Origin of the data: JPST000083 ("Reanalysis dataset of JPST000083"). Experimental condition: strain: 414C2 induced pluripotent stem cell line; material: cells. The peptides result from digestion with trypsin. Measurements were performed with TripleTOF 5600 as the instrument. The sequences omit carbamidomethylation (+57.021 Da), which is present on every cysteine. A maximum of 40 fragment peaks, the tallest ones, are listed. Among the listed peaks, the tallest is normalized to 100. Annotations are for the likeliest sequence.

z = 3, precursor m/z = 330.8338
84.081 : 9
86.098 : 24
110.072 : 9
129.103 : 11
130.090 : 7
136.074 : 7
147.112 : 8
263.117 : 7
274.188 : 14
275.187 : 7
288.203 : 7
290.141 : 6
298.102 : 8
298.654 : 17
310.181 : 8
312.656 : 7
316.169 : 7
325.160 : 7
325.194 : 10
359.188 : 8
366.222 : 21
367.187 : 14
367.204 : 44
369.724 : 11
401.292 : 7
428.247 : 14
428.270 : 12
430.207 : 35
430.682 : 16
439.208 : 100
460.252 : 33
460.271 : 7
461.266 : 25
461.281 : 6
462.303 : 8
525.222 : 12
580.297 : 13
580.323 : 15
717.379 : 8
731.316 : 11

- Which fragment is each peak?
  m/z 147.112: y1
m/z 310.181: y2
m/z 367.204: y3
m/z 580.323: y5
m/z 717.379: y6
m/z 359.188: y6++
m/z 439.208: y7++
m/z 525.222: b4
m/z 263.117: b4++
m/z 312.656: b5++
m/z 129.103: y1-H2O
m/z 430.682: y7-NH3++
m/z 325.160: prec-NH3+++
m/z 84.081: immonium K-NH3
m/z 86.098: immonium L/I
m/z 110.072: immonium H
m/z 136.074: immonium Y

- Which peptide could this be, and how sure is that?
  LCHNVGYK 0.99